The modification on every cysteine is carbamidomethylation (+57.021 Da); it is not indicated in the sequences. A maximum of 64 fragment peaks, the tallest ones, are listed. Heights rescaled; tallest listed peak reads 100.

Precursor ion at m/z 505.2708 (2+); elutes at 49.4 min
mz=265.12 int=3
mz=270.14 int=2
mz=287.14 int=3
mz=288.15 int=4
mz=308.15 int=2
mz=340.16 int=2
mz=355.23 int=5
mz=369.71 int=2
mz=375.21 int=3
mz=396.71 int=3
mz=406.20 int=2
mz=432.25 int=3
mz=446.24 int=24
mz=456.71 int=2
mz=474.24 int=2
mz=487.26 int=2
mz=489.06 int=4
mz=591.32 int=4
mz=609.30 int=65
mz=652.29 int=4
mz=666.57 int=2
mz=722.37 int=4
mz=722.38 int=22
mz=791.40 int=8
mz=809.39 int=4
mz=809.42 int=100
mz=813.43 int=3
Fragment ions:
270.14 → b3-18
288.15 → b3
446.24 → y4
609.30 → y5
722.38 → y6
791.40 → y7-18
809.42 → y7
Match: SLSLYAAER
How sure: 99%
Elemental formula: C44H72N12O15
Calculated monoisotopic mass: 1008.5240 Da
Cleavages seen: 4 of 8
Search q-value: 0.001
Measured neutral mass: 1008.527 Da
Termini: one end was not made by the enzyme
Order not fixed by the main ion series: S1-L2, A6-R9

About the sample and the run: Enzyme used for proteolysis: trypsin. What were the spectra measured on? timsTOF HT.